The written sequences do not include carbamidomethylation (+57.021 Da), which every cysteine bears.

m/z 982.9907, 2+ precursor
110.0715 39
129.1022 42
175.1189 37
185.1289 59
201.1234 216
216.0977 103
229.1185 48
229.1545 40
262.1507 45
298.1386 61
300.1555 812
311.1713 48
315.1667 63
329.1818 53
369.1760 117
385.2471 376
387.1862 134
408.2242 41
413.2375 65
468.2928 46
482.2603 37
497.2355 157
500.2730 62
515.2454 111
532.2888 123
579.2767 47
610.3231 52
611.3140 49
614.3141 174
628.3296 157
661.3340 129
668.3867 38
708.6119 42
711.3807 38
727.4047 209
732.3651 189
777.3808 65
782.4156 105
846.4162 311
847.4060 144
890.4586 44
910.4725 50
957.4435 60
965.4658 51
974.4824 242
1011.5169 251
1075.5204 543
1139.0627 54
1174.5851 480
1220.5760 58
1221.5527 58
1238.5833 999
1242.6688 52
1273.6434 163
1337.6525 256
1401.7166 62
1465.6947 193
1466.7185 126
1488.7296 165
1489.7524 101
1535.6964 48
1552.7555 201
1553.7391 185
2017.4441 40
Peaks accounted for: 185.1289 -> b2; 201.1234 -> int IS; 216.0977 -> int SQ; 229.1185 -> int DI; 229.1545 -> y2; 300.1555 -> b3; 311.1713 -> int ISQ-H2O; 315.1667 -> int SQV; 329.1818 -> int ISQ; 385.2471 -> a4; 387.1862 -> int ADIS; 413.2375 -> b4; 468.2928 -> y4-CH4SO; 482.2603 -> b5-H2O; 500.2730 -> b5; 532.2888 -> y4; 610.3231 -> b6-H2O; 611.3140 -> b6-NH3; 628.3296 -> b6; 661.3340 -> y5; 727.4047 -> b7; 732.3651 -> y6; 782.4156 -> y7-CH4SO; 846.4162 -> y7; 890.4586 -> b8; 910.4725 -> y8-CH4SO; 957.4435 -> y8-NH3; 974.4824 -> y8; 1011.5169 -> y9-CH4SO; 1075.5204 -> y9; 1174.5851 -> y10-CH4SO; 1220.5760 -> y10-H2O; 1221.5527 -> y10-NH3; 1238.5833 -> y10; 1337.6525 -> y11; 1401.7166 -> y12-CH4SO; 1465.6947 -> y12; 1535.6964 -> y13-NH3; 1552.7555 -> y13
Hits: {"IADISQVYTQNAEM(+15.99)RPL": "near certain"}
Modifications: oxidation on M14
Monoisotopic mass: 1963.9673 Da
Precursor error: -0.2 ppm
Intensity explained: 77%

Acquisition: Organism(s): Homo sapiens. Precursor fragmentation: HCD.